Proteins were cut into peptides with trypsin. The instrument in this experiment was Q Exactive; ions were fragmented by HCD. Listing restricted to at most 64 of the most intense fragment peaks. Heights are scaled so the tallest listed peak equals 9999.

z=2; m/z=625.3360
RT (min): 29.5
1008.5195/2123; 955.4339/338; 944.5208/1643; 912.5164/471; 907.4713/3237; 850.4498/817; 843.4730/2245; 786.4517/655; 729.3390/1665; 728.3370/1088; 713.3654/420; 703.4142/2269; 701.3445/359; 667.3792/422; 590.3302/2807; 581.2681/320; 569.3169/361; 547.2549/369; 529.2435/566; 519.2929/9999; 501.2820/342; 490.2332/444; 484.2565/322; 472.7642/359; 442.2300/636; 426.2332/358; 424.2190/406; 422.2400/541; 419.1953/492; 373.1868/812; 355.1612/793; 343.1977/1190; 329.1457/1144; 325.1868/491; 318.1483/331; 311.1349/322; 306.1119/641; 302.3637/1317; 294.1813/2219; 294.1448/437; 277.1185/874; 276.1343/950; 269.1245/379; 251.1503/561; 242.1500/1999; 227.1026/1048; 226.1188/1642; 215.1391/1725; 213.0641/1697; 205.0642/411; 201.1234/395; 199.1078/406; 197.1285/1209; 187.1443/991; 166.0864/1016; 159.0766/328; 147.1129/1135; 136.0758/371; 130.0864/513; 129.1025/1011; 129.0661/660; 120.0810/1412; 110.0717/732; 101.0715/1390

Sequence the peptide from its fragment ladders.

The neutral mass calculated from the precursor m/z 625.3360 and charge 2+ is 1248.657 Da.

y series read C-terminus first; origin at water plus a proton (19.018):
y1 147.1129: +128.0951 = K
y2 294.1813: +147.0684 = F
y3 422.2400: +128.0587 = Q
y4 519.2929: +97.0529 = P
y5 590.3302: +71.0373 = A
y6 703.4142: +113.0840 = L/I
y7 850.4498: +147.0356 = M(+15.99)
y8 907.4713: +57.0215 = G
y9 1008.5195: +101.0482 = T
From the end of the y ladder to the whole peptide (MH+): 241.15 = a gap, perhaps L/I + Q

We read the b series from the N-terminus, starting from a proton (1.007):
b 129.0661: +128.0588 = a gap, perhaps Q, or A + G
b 242.1500: +113.0839 = L/I
b 343.1977: +101.0477 = T
b 547.2549: +204.0572 = a gap, perhaps G + M(+15.99)

Reading, N- to C-terminus: <128.0588>LTGM[Oxidation]LAPQFK (unresolved stretches are given as masses). L is written for L/I.

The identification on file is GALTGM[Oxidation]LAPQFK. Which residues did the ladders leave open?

128.0588 = GA (calculated 128.059)
The peptide's calculated mass is 1248.654 Da.

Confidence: confident, 99%
Marked peaks: 147.1129 y1, 294.1813 y2, 422.2400 y3, 519.2929 y4, 590.3302 y5, 703.4142 y6, 850.4498 y7, 907.4713 y8, 1008.5195 y9, 129.0661 b2, 242.1500 b3, 343.1977 b4, 547.2549 b6, 129.1025 y1-H2O, 130.0864 y1-NH3, 501.2820 y4-H2O, 786.4517 y7-CH4SO, 843.4730 y8-CH4SO, 944.5208 y9-CH4SO, 325.1868 b4-H2O, 529.2435 b6-H2O, 667.3792 b8-CH4SO, 713.3654 b8-H2O, 101.0715 a2, 159.0766 int(TG), 187.1443 int(LT-CO), 197.1285 int(LT-H2O), 205.0642 int(GM[Oxidation]), 215.1391 int(LT), 226.1188 int(PQ), 276.1343 int(QF), 306.1119 int(TGM[Oxidation]), 318.1483 int(GM[Oxidation]L), 373.1868 int(PQF), 419.1953 int(LTGM[Oxidation]), 120.0810 imm F